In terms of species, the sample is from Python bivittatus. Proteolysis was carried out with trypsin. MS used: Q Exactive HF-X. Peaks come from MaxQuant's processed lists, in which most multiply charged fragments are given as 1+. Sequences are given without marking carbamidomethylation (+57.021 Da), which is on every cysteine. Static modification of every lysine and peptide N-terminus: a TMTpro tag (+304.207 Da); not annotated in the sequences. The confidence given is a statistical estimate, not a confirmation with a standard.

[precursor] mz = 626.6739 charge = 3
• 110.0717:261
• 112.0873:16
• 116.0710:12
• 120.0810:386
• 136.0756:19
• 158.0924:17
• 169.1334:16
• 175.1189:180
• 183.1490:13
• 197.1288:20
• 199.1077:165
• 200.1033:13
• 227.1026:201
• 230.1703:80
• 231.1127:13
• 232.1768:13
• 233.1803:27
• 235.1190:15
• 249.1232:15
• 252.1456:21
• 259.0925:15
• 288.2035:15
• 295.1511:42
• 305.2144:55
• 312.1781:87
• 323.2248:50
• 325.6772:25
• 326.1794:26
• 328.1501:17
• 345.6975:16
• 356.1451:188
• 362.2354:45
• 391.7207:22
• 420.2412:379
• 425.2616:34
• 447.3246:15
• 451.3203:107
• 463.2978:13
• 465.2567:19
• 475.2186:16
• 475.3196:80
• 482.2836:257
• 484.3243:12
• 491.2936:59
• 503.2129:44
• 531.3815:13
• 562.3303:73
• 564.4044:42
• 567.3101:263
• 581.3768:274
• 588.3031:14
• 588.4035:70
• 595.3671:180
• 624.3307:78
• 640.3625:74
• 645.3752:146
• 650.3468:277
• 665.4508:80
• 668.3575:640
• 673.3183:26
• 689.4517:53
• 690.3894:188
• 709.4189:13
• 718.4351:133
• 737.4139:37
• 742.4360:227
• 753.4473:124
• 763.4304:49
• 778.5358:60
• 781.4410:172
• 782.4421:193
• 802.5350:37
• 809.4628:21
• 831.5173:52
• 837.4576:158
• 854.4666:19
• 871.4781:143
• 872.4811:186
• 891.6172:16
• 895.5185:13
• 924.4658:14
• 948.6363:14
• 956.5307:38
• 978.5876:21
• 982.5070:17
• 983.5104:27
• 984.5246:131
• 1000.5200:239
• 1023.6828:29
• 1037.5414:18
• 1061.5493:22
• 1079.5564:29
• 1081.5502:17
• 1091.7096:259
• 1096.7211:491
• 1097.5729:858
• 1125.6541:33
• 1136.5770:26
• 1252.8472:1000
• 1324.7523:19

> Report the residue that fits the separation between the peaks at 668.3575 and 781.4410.
Here the gap is 113.0835, a match for leucine or isoleucine (L/I) with its residue mass of 113.0841.

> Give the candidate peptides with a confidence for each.
1. N(+0.98)FTIPEEFLGIHR (high)

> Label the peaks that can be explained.
imm H = 110.0717, imm R-NH3 = 112.0873, imm F = 120.0810, y1-NH3 = 158.0924, y1 = 175.1189, int(PE-CO) = 199.1077, int(PE) = 227.1026, int(FT-H2O) = 231.1127, int(FT) = 249.1232, int(EE) = 259.0925, y2-NH3 = 295.1511, cleaved tag = 305.2144, y2 = 312.1781, int(PEE) = 356.1451, b1 = 420.2412, y3 = 425.2616, y4-NH3 = 465.2567, y4 = 482.2836, int(PEEF) = 503.2129, b2 = 567.3101, y5 = 595.3671, a3 = 640.3625, b3-H2O = 650.3468, b3 = 668.3575, int(PEEFLG) = 673.3183, y6 = 742.4360, a4 = 753.4473, b4-H2O = 763.4304, b4 = 781.4410, y7 = 871.4781, y8-H2O = 982.5070, y8 = 1000.5200, y9-H2O = 1079.5564, y9 = 1097.5729, b7 = 1136.5770

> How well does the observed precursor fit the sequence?
Theoretical m/z 626.6742; mass error -0.5 ppm.